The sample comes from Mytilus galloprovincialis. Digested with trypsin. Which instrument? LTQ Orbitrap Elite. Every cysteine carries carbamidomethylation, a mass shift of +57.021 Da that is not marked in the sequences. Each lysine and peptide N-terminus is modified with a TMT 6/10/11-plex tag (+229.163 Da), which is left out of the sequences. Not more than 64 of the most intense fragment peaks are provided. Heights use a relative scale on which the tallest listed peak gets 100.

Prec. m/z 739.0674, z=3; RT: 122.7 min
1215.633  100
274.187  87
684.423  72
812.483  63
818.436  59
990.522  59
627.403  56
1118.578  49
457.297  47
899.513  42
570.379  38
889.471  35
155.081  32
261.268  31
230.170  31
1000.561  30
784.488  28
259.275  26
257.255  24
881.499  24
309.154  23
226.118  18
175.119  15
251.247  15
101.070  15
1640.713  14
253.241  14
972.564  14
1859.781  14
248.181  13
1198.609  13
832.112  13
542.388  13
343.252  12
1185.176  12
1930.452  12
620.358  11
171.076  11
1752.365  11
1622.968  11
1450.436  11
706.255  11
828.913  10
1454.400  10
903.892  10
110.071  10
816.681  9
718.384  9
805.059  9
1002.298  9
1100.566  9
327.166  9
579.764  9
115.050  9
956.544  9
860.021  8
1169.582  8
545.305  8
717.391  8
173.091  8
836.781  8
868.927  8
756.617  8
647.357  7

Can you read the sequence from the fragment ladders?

Precursor (3+) at m/z 739.0674: neutral mass 2214.180 Da.

y-ion ladder, read starting at the C-terminus, from H2O plus a proton (19.018):
y1 175.119: +156.101 = R
y2 274.187: +99.068 = V
y? 545.305: +271.118 = a gap that could be D + R
y? 717.391: +172.086 = a gap that could be A + T
y? 818.436: +101.045 = T
y? 889.471: +71.035 = A
y? 990.522: +101.051 = T
y? 1118.578: +128.056 = a gap that could be Q, or A + G
y? 1215.633: +97.055 = P
Going from the last y ion to the whole peptide (MH+): 999.55 = a stretch that the mass alone does not identify

b series | from N-terminus | start H+ (1.007):
b1 343.252: +342.245 = L/I with the terminal +229.16
b2 457.297: +114.045 = N
b3 570.379: +113.082 = L/I
b4 627.403: +57.024 = G
b5 684.423: +57.020 = G
b6 812.483: +128.060 = Q
b7 899.513: +87.030 = S
b8 1000.561: +101.048 = T

Combined: LNLGGQSTP<gap 128.056>TAT<gap 172.086><gap 271.118>VR. These steps give only the mass of each gap. I and L are not distinguished.

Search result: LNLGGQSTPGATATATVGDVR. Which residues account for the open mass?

GA weighs 128.059, for the gap of 128.056.
AT weighs 172.085, for the gap of 172.086.
VGD weighs 271.117, for the gap of 271.118.
The peptide's calculated mass is 2214.181 Da.

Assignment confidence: 99%
Annotation:
- y1, 175.119
- y2, 274.187
- y5, 545.305
- y7, 717.391
- y8, 818.436
- y9, 889.471
- y10, 990.522
- y12, 1118.578
- y13, 1215.633
- b1, 343.252
- b2, 457.297
- b3, 570.379
- b4, 627.403
- b5, 684.423
- b6, 812.483
- b7, 899.513
- b8, 1000.561
- y12-H2O, 1100.566
- y13-NH3, 1198.609
- b7-H2O, 881.499
- a3, 542.388
- a6, 784.488
- a8, 972.564
- int GG, 115.050
- int PG, 155.081
- int AT, 173.091
- int PGA, 226.118
- int TPGA, 327.166
- imm. Q, 101.070
- tag ion, 230.170